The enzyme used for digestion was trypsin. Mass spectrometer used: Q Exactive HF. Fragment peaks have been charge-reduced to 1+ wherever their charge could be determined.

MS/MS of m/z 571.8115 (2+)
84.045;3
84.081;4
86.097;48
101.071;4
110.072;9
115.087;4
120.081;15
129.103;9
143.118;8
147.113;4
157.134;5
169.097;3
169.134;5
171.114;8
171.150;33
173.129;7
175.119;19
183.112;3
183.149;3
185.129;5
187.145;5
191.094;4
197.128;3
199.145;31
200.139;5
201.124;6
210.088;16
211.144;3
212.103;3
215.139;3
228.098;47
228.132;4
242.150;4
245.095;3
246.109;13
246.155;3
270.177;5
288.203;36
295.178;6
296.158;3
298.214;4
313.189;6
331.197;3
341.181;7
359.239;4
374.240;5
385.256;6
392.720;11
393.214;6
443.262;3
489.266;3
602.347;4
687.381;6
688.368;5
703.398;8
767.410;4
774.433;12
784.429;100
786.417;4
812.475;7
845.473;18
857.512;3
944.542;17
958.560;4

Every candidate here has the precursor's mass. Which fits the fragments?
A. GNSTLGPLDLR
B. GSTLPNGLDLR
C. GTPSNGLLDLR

Answer: B
The matched b and y ions number 2 for A, 6 for B and 2 for C.

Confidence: 99%
Matched peaks: {"86.097": "imm L/I", "143.118": "int GL-CO", "171.114": "int GL", "175.119": "y1", "183.149": "int LP-CO", "187.145": "int TL-CO", "197.128": "int TL-H2O", "211.144": "int LP", "212.103": "int PN", "215.139": "int TL", "228.098": "b3-H2O", "246.109": "b3", "288.203": "y2", "341.181": "b4-H2O", "392.720": "y7^2", "687.381": "y6", "767.410": "y7-NH3", "784.429": "y7"}